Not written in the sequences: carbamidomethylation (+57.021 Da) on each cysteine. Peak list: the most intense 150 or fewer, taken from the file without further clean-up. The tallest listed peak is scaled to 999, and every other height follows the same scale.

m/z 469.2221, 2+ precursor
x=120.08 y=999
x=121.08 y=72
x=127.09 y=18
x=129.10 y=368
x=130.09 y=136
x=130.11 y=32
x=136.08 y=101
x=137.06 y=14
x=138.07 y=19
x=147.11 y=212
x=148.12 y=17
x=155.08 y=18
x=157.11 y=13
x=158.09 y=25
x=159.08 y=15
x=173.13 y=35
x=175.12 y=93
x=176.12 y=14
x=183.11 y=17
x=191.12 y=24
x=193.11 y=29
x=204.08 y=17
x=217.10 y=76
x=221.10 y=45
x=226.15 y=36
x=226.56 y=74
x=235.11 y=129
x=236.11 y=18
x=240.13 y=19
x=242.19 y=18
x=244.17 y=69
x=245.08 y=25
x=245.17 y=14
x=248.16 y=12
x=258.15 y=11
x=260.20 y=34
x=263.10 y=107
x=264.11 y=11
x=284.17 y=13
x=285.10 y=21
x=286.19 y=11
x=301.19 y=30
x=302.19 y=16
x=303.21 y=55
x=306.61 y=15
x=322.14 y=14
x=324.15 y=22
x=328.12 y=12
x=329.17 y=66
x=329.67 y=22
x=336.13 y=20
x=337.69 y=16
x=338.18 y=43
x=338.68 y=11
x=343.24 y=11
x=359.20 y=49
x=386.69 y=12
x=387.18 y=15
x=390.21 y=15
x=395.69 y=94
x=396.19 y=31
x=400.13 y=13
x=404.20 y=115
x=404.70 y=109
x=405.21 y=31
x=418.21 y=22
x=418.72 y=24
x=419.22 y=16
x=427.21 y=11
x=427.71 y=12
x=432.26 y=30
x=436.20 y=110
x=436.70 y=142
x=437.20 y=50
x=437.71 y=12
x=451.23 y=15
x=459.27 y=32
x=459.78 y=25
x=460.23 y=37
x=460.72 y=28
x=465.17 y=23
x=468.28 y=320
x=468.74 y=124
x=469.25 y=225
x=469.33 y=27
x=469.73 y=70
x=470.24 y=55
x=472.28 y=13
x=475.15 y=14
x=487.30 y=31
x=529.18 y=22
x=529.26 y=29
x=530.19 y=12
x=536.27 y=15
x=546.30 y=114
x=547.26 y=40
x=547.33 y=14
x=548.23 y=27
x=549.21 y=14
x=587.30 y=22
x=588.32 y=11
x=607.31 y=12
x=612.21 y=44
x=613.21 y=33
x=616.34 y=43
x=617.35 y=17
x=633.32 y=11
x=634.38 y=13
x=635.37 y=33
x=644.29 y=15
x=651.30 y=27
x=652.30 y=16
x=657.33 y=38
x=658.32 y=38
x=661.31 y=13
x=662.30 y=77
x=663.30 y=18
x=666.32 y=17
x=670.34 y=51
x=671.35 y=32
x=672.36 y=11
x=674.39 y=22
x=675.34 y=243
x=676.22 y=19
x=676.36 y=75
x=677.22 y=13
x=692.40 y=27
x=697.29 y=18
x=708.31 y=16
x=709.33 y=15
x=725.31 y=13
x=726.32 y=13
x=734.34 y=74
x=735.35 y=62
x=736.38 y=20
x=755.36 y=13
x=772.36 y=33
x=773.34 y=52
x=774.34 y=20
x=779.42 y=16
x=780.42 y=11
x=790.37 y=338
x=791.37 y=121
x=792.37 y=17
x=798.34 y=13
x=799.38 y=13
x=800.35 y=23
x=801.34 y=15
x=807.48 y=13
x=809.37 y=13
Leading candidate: FDENERK
Match probability: 99%
Modifications: none | Molecular formula: C39H60N12O15 | Error: -0.5 ppm | Intensity explained: 46% | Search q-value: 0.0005 | Taxon: Fervidobacterium pennivorans | Residues the ladder does not order: none
Marked peaks: [(120.08, "F immonium"), (121.08, "F immonium isotope"), (129.10, "y1-H2O"), (130.09, "y1-NH3"), (130.11, "y1-H2O isotope"), (147.11, "y1"), (148.12, "y1 isotope"), (235.11, "a2"), (236.11, "a2 isotope"), (245.08, "int(DE)"), (263.10, "b2"), (264.11, "b2 isotope"), (286.19, "y2-NH3"), (303.21, "y2"), (329.17, "y5-H2O^2+"), (338.18, "y5^2+"), (338.68, "y5^2+ isotope"), (387.18, "y6-NH3^2+"), (395.69, "y6^2+"), (396.19, "y6^2+ isotope"), (432.26, "y3"), (546.30, "y4"), (657.33, "y5-H2O"), (658.32, "y5-NH3"), (675.34, "y5"), (772.36, "y6-H2O"), (773.34, "y6-NH3"), (790.37, "y6"), (791.37, "y6 isotope"), (792.37, "y6 2nd isotope")]

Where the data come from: The biological source of the sample is Fervidobacterium pennivorans DSM 9078. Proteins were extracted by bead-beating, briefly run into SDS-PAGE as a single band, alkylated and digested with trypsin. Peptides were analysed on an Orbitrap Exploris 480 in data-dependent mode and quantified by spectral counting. Sample conditions: strain: DSM 9078; genome: CP003260. Cleaved with trypsin. The experiment used Orbitrap Exploris 480 as its mass spectrometer.